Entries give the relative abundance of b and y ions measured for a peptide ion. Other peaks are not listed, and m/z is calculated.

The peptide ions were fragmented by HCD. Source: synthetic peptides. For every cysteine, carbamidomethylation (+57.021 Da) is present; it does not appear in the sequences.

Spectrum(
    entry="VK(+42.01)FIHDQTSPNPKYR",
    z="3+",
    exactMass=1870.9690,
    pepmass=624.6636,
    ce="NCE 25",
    peaks={270.181: (260, "b2"), 282.169: (20, "y4(2+)"), 387.716: (260, "y6(2+)"), 417.250: (80, "b3"), 431.233: (80, "y7(2+)"), 455.743: (40, "b7(2+)"), 506.267: (90, "b8(2+)"), 549.783: (40, "b9(2+)"), 563.330: (160, "y4"), 603.299: (80, "y10(2+)"), 671.829: (270, "y11(2+)"), 677.373: (30, "y5"), 728.371: (180, "y12(2+)"), 774.426: (260, "y6"), 801.905: (1000, "y13(2+)"), 861.458: (130, "y7"), 886.958: (130, "y14(2+)"), 962.505: (40, "y8"), 1098.558: (130, "b9")}
)

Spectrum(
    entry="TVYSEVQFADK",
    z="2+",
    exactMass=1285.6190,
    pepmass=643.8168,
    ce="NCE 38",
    peaks={147.113: (230, "y1"), 201.123: (910, "b2"), 262.140: (450, "y2"), 333.177: (570, "y3"), 364.187: (40, "b3"), 451.219: (150, "b4"), 480.245: (1000, "y4"), 580.261: (20, "b5"), 608.304: (340, "y5"), 707.372: (350, "y6"), 836.415: (190, "y7"), 923.447: (450, "y8"), 1086.510: (310, "y9")}
)

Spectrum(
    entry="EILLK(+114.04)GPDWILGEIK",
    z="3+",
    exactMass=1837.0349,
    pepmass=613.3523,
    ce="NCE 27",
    peaks={147.113: (80, "y1"), 243.134: (300, "b2"), 260.197: (170, "y2"), 280.176: (40, "y5(2+)"), 336.718: (40, "y6(2+)"), 356.218: (190, "b3"), 389.239: (30, "y3"), 429.758: (50, "y7(2+)"), 446.261: (520, "y4"), 490.774: (20, "b8(2+)"), 535.798: (140, "y9(2+)"), 559.345: (940, "y5"), 564.308: (340, "y10(2+)"), 583.814: (20, "b9(2+)"), 672.429: (370, "y6"), 685.377: (1000, "y11(2+)"), 711.440: (30, "b5"), 741.919: (520, "y12(2+)"), 789.930: (30, "b13(2+)"), 798.461: (550, "y13(2+)"), 858.508: (220, "y7"), 973.535: (100, "y8"), 980.541: (30, "b8"), 1070.588: (130, "y9"), 1127.609: (310, "y10"), 1166.620: (40, "b9"), 1369.747: (30, "y11")}
)

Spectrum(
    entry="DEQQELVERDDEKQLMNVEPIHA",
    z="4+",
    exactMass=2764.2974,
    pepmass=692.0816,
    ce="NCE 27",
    peaks={227.114: (604, "y2"), 245.077: (1000, "b2"), 340.198: (47, "y3"), 373.135: (349, "b3"), 437.251: (674, "y4"), 501.194: (93, "b4"), 566.293: (279, "y5"), 598.965: (93, "y15(3+)"), 630.237: (93, "b5"), 640.345: (70, "y11(2+)"), 641.979: (302, "y16(3+)"), 665.362: (186, "y6"), 675.002: (442, "y17(3+)"), 704.866: (116, "y12(2+)"), 712.697: (488, "y18(3+)"), 755.711: (768, "y19(3+)"), 779.405: (395, "y7"), 798.397: (884, "y20(3+)"), 841.083: (814, "y21(3+)"), 910.445: (186, "y8"), 1023.529: (116, "y9")}
)

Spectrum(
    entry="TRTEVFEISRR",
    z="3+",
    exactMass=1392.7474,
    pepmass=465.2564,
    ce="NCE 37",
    peaks={166.114: (20, "y2(2+)"), 175.119: (760, "y1"), 209.630: (60, "y3(2+)"), 244.627: (60, "b4(2+)"), 258.156: (110, "b2"), 266.172: (550, "y4(2+)"), 330.693: (80, "y5(2+)"), 359.204: (80, "b3"), 404.227: (170, "y6(2+)"), 418.252: (200, "y3"), 453.761: (280, "y7(2+)"), 488.246: (1000, "b4"), 518.283: (190, "y8(2+)"), 531.336: (130, "y4"), 568.807: (700, "y9(2+)"), 587.315: (730, "b5"), 610.325: (90, "b10(2+)"), 660.379: (70, "y5"), 734.383: (300, "b6"), 807.447: (50, "y6"), 863.426: (310, "b7"), 976.510: (20, "b8")}
)

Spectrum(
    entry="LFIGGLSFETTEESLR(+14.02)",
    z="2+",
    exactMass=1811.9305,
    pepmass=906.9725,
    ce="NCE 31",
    peaks={189.135: (70, "y1"), 261.160: (660, "b2"), 302.219: (20, "y2"), 374.244: (40, "b3"), 389.251: (90, "y3"), 431.265: (30, "b4"), 488.287: (180, "b5"), 518.293: (80, "y4"), 601.371: (40, "b6"), 647.336: (90, "y5"), 688.403: (20, "b7"), 720.354: (20, "y13(2+)"), 748.384: (170, "y6"), 776.896: (70, "y14(2+)"), 849.431: (340, "y7"), 850.430: (50, "y15(2+)"), 978.474: (430, "y8"), 1125.542: (500, "y9"), 1212.574: (1000, "y10"), 1325.658: (160, "y11"), 1382.680: (230, "y12"), 1439.701: (680, "y13"), 1552.785: (150, "y14")}
)

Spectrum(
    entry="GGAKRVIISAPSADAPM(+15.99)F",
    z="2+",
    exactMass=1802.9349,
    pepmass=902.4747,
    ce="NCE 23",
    peaks={313.122: (30, "y2"), 410.174: (1000, "y3"), 470.283: (10, "b5"), 481.212: (250, "y4"), 569.352: (20, "b6"), 596.238: (20, "y5"), 662.373: (40, "b14(2+)"), 667.276: (10, "y6"), 682.436: (80, "b7"), 697.891: (80, "b15(2+)"), 746.418: (60, "b16(2+)"), 795.520: (170, "b8"), 809.935: (10, "y15(2+)"), 819.935: (200, "b17(2+)"), 851.360: (270, "y8"), 873.964: (10, "y17(2+)"), 882.552: (50, "b9"), 922.398: (60, "y9"), 953.589: (290, "b10"), 1009.430: (90, "y10"), 1050.642: (10, "b11"), 1122.514: (40, "y11"), 1137.674: (20, "b12"), 1208.711: (60, "b13"), 1323.738: (160, "b14"), 1394.775: (420, "b15")}
)

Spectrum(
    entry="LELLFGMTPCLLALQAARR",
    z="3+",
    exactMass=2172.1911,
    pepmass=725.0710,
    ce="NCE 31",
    peaks={175.119: (40, "y1"), 243.134: (450, "b2"), 356.218: (300, "b3"), 469.302: (40, "b4"), 634.866: (100, "y11(2+)"), 685.390: (110, "y12(2+)"), 750.911: (110, "y13(2+)"), 779.421: (700, "y14(2+)"), 852.955: (1000, "y15(2+)"), 909.497: (350, "y16(2+)"), 966.039: (190, "y17(2+)"), 1030.561: (20, "y18(2+)")}
)

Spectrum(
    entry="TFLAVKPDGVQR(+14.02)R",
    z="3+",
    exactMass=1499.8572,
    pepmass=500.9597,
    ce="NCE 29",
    peaks={175.119: (20, "y1"), 249.123: (280, "b2"), 315.196: (130, "y5(2+)"), 362.207: (70, "b3"), 421.236: (110, "y7(2+)"), 433.245: (30, "b4"), 485.283: (150, "y8(2+)"), 534.817: (310, "y9(2+)"), 570.336: (740, "y10(2+)"), 626.878: (1000, "y11(2+)"), 629.384: (60, "y5"), 700.412: (40, "y12(2+)"), 841.464: (20, "y7"), 872.488: (10, "b8")}
)

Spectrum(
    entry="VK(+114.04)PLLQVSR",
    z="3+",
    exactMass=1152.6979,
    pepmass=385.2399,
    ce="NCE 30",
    peaks={175.119: (410, "y1"), 262.151: (490, "y2"), 342.214: (70, "b2"), 361.219: (840, "y3"), 406.753: (50, "y7(2+)"), 439.266: (100, "b3"), 489.278: (930, "y4"), 552.350: (1000, "b4"), 602.362: (120, "y5"), 665.434: (230, "b5"), 715.446: (30, "y6"), 812.499: (110, "y7")}
)

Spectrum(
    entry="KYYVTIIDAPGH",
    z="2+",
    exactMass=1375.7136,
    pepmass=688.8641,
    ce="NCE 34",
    peaks={156.077: (520, "y1"), 213.098: (150, "y2"), 292.166: (90, "b2"), 310.151: (1000, "y3"), 381.188: (290, "y4"), 455.229: (100, "b3"), 496.215: (150, "y5"), 554.297: (90, "b4"), 609.299: (160, "y6"), 655.345: (50, "b5"), 722.383: (80, "y7"), 768.429: (60, "b6"), 823.431: (150, "y8"), 881.513: (30, "b7"), 922.499: (80, "y9"), 996.540: (50, "b8"), 1067.577: (60, "b9"), 1085.563: (90, "y10"), 1221.651: (10, "b11"), 1248.626: (30, "y11")}
)

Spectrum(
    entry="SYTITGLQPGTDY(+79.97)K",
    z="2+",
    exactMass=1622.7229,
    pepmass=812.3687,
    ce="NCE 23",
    peaks={251.103: (60, "b2"), 352.150: (210, "b3"), 390.142: (50, "y2"), 465.234: (30, "b4"), 566.282: (70, "b5"), 636.797: (70, "y11(2+)"), 687.321: (120, "y12(2+)"), 736.388: (60, "b7"), 760.291: (1000, "y6"), 864.446: (120, "b8"), 888.350: (130, "y7"), 1001.434: (60, "y8"), 1058.455: (480, "y9"), 1159.503: (430, "y10"), 1272.587: (70, "y11")}
)

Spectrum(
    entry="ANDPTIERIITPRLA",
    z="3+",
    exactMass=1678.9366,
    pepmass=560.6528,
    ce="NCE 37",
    peaks={186.087: (130, "b2"), 203.139: (40, "y2"), 301.114: (50, "b3"), 456.293: (50, "y4"), 470.309: (70, "y8(2+)"), 534.830: (100, "y9(2+)"), 557.341: (60, "y5"), 591.372: (160, "y10(2+)"), 641.896: (270, "y11(2+)"), 670.425: (50, "y6"), 690.422: (1000, "y12(2+)"), 747.936: (130, "y13(2+)"), 783.509: (40, "y7"), 804.957: (30, "y14(2+)"), 939.610: (40, "y8")}
)

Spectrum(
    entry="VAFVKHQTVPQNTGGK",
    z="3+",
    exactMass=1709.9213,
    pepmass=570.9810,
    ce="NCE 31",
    peaks={147.113: (109, "y1"), 171.113: (283, "b2"), 204.134: (22, "y2"), 261.156: (43, "y3"), 318.181: (65, "b3"), 351.182: (304, "y7(2+)"), 362.203: (65, "y4"), 405.735: (43, "b7(2+)"), 456.259: (174, "b8(2+)"), 476.246: (65, "y5"), 505.793: (87, "b9(2+)"), 583.799: (109, "y11(2+)"), 604.305: (43, "y6"), 647.847: (109, "y12(2+)"), 697.381: (109, "y13(2+)"), 701.358: (1000, "y7"), 770.915: (370, "y14(2+)"), 800.426: (87, "y8"), 806.434: (261, "y15(2+)"), 901.474: (65, "y9"), 911.510: (65, "b8"), 1010.578: (43, "b9"), 1029.532: (22, "y10"), 1166.591: (43, "y11")}
)